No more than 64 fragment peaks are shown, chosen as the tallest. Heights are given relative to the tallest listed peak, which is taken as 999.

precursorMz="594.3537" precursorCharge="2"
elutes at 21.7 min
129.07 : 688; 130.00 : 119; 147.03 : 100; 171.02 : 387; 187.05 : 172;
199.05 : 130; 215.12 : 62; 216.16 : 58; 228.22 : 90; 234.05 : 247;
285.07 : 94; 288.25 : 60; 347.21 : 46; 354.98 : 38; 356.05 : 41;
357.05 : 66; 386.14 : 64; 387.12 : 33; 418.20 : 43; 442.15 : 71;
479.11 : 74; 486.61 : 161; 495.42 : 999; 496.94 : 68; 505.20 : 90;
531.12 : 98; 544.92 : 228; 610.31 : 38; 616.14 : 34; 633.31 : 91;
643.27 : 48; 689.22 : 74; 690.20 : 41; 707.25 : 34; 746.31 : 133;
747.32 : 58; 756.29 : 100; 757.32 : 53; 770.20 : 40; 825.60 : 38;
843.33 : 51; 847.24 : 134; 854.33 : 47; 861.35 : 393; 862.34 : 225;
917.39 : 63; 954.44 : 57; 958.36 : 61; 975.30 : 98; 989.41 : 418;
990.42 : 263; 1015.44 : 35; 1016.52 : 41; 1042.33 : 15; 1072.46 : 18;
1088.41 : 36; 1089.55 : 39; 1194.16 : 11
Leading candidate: VVKDLQSAISK
Estimated confidence: confident
PTMs: none | Precursor mass error: +0.6 ppm | Explained intensity: 67% | Cleavages seen: 10 of 10 | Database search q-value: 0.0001 | Order not fixed by the main ion series: none
Assignments:
* 129.07 = y1-H2O
* 147.03 = y1
* 171.02 = a2
* 199.05 = b2
* 234.05 = y2
* 347.21 = y3
* 418.20 = y4
* 442.15 = b4
* 495.42 = y9^2
* 505.20 = y5
* 544.92 = y10^2
* 633.31 = y6
* 746.31 = y7
* 747.32 = y7 iso1
* 843.33 = y8-H2O
* 861.35 = y8
* 862.34 = y8 iso1
* 954.44 = b9
* 989.41 = y9
* 990.42 = y9 iso1
* 1088.41 = y10

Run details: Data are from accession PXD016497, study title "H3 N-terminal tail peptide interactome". The sample originates from Xenopus laevis. Experimental condition: material: egg extract; extract: biotinylated H3.3 N-terminal tail peptide pull-down, streptavidin beads. The proteins underwent trypsin digestion. The fragmentation method was HCD, and the measurements were made on Orbitrap Fusion. The fragment scans are low resolution (about ±0.5 m/z).